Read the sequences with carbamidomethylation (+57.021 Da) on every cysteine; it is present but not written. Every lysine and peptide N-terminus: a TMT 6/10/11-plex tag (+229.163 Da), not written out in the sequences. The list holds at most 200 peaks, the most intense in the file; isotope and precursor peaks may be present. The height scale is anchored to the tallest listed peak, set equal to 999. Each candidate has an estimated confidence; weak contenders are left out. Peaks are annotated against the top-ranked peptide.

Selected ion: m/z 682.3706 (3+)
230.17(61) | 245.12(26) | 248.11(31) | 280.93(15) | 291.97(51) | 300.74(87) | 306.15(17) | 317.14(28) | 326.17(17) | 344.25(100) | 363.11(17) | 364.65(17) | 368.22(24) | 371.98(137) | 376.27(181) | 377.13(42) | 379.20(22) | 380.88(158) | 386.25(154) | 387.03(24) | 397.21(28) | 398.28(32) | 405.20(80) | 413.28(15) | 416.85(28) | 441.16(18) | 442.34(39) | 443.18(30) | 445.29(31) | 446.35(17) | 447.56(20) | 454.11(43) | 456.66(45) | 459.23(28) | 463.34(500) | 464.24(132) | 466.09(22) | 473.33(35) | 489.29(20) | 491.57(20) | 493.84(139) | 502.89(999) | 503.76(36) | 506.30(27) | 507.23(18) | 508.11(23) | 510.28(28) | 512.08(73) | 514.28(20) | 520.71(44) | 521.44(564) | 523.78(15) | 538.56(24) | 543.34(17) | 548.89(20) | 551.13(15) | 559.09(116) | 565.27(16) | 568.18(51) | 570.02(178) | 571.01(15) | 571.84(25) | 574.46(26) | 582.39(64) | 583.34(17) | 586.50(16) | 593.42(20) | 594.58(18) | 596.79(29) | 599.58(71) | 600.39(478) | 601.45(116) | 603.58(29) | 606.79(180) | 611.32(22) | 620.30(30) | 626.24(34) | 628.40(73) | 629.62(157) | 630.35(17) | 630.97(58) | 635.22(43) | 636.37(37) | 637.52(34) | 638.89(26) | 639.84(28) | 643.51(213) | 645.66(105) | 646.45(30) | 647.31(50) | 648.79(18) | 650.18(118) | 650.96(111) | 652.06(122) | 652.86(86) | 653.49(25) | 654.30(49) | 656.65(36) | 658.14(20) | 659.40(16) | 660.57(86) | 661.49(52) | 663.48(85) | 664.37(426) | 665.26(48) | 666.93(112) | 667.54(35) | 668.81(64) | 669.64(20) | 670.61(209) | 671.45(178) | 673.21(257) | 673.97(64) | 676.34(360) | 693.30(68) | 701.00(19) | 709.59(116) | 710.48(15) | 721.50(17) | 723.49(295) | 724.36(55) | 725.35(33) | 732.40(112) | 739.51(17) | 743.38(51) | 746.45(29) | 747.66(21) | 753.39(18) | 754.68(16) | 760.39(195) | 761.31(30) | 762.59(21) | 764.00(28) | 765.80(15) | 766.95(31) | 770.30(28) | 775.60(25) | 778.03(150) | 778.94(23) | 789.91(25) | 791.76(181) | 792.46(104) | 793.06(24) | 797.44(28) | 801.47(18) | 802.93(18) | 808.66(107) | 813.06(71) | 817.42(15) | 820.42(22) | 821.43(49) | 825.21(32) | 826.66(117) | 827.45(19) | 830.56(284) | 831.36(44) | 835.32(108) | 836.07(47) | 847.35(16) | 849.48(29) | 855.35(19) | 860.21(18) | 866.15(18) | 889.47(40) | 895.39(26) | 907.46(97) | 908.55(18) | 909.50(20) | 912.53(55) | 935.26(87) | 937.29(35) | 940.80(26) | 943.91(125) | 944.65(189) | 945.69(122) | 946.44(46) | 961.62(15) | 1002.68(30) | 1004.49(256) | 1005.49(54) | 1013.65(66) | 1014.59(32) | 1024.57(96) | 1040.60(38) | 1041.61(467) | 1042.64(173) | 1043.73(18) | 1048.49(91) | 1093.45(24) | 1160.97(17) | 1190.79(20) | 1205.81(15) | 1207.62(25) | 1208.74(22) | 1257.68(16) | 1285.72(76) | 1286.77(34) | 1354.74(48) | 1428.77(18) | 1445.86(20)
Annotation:
y3(2+): 300.74
y1: 376.27
y1 iso1: 377.13
y4(2+): 380.88
b1: 386.25
y2: 463.34
y2 iso1: 464.24
y6(2+): 502.89
b8(2+): 521.44
b9(2+): 570.02
y3: 600.39
y3 iso1: 601.45
b10(2+): 643.51
y9(2+): 654.30
b4-H2O: 663.48
b4-NH3: 664.37
b4-NH3 iso1: 665.26
p-H2O(3+): 676.34
b11(2+) or y11-H2O(2+): 723.49
y11(2+): 732.40
y4-NH3: 743.38
y4: 760.39
y4 iso1: 761.31
b12(2+): 791.76
y13(2+): 830.56
b13(2+): 835.32
y5-H2O: 889.47
y5: 907.46
y5 iso1: 908.55
b7: 912.53
y6: 1004.49
y6 iso1: 1005.49
b8-NH3: 1024.57
b8: 1041.61
b8 iso1: 1042.64
b10: 1285.72
b10 iso1: 1286.77
Peptide call: RPVVGSSEPFCHSK
Chance of being right: 99%
Modified residues: only the fixed ones | Chemical formula: C84[13C]8H147N23[15N]2O25S | Theoretical neutral mass: 2044.0930 Da | Error: -1.5 ppm | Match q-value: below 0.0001

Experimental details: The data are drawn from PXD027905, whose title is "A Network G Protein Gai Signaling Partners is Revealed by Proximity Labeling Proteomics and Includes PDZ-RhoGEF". The sample was obtained from Homo sapiens. The digest was prepared with trypsin. The mass spectrometer used was Orbitrap Fusion, with CID as the fragmentation method. Fragment m/z values are accurate only to about 0.5.